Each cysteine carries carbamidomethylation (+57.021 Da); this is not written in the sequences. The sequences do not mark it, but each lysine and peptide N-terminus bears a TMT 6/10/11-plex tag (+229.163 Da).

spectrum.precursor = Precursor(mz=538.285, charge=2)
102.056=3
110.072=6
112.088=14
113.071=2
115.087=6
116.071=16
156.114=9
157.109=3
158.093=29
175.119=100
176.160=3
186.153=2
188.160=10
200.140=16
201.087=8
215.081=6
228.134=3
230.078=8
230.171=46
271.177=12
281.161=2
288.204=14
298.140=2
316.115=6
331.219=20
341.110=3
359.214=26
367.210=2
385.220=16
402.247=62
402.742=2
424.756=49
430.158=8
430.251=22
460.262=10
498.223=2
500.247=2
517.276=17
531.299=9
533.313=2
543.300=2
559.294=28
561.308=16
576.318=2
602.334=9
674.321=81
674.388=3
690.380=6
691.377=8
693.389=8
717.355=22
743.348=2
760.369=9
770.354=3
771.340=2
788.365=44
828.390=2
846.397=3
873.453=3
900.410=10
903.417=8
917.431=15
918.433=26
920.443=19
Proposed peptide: EAEDNLR
Estimated probability: 0.70
Lower-ranked matches: EAEDNIR 0.30
I/L variants: identical fragment masses.
Neutral mass: 1074.555 Da
Peak annotations for the leading candidate: E immonium (102.056), R-NH3 immonium (112.088), y1-H2O (157.109), y1-NH3 (158.093), y1 (175.119), int NL-CO (200.140), int AE (201.087), int NL (228.134), int DN (230.078), tag ion (230.171), y2-NH3 (271.177), y2 (288.204), int AED (316.115), a1 (331.219), b1 (359.214), y3-NH3 (385.220), y3 (402.247), int AEDN (430.158), b2 (430.251), y4-NH3 (500.247), y4 (517.276), a3 (531.299), b3 (559.294), b4 (674.321), y6 (717.355), a5 (760.369), b5-H2O (770.354), b5-NH3 (771.340), b5 (788.365)

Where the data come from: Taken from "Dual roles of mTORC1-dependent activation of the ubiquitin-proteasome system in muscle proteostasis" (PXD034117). Organism of origin: Mus musculus. Proteins were subjected to digestion with trypsin. The experiment used Q Exactive HF as its mass spectrometer.